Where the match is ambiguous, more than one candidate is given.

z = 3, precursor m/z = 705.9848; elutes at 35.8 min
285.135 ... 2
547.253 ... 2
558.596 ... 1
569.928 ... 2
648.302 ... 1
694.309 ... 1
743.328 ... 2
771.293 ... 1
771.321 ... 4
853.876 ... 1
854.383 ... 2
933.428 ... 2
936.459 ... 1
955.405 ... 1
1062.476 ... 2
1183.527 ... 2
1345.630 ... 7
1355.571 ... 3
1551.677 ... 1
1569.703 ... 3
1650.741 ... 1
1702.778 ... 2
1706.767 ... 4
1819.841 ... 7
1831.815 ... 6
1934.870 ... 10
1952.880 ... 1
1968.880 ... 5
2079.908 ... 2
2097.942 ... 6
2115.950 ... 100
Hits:
1. FHEYGHPSVEGDITHIDY (prob. 99%)
Mods: none | Molecular formula: C96H130N24O31 | Calculated monoisotopic mass: 2114.9334 Da | Precursor mass error: -0.4 ppm | Order taken from the database: Y4-H6, P7-S8, G11-D12
Annotation: [(285.135, "b2"), (547.253, "y4"), (648.302, "y5"), (743.328, "a6"), (771.321, "b6"), (853.876, "b15(2+)"), (854.383, "b15(2+) iso1"), (933.428, "y8"), (955.405, "b8"), (1062.476, "y9"), (1183.527, "b10"), (1345.630, "y12"), (1355.571, "b12"), (1551.677, "b14-H2O"), (1569.703, "b14"), (1702.778, "y15"), (1706.767, "b15"), (1819.841, "b16"), (1831.815, "y16"), (1934.870, "b17"), (1968.880, "y17"), (2115.950, "precursor")]

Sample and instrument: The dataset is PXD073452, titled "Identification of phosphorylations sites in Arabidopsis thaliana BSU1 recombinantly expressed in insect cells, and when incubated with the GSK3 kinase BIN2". Species of origin: Arabidopsis thaliana. The digesting enzyme was chymotrypsin.